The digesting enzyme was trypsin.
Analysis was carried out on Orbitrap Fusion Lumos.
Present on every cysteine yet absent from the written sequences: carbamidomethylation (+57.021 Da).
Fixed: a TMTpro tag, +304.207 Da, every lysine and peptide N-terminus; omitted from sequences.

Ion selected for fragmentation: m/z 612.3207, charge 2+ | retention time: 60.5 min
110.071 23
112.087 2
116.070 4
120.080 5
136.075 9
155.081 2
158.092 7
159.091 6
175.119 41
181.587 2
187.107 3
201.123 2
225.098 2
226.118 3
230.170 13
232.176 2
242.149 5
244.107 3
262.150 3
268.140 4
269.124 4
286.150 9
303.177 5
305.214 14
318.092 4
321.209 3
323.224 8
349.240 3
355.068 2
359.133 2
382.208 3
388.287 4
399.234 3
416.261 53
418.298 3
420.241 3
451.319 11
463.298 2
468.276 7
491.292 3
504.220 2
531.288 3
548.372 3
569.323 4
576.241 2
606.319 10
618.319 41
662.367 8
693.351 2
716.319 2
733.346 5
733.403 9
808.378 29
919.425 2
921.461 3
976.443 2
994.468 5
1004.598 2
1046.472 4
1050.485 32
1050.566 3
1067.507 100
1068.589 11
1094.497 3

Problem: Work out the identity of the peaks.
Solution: 416.261 y3; 175.119 y1; 618.319 y5; 808.378 b4; 305.214 whole tag; 606.319 b2; 286.150 y2-NH3; 158.092 y1-NH3; 159.091 imm W; 733.346 y6; 303.177 y2; 318.092 int DSD; 921.461 b5; 531.288 y4; 491.292 b1; 399.234 y3-NH3; 112.087 imm R-NH3; 693.351 b3; 463.298 a1; 716.319 y6-NH3

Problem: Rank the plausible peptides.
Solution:
#1 WDSDLQR (almost certain, 99%)

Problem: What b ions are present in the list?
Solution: b1, b2, b3, b4 and b5.

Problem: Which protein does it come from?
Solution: GPI-anchor transamidase component PIGT (Pigt, Q8BXQ2), residues 58 to 64.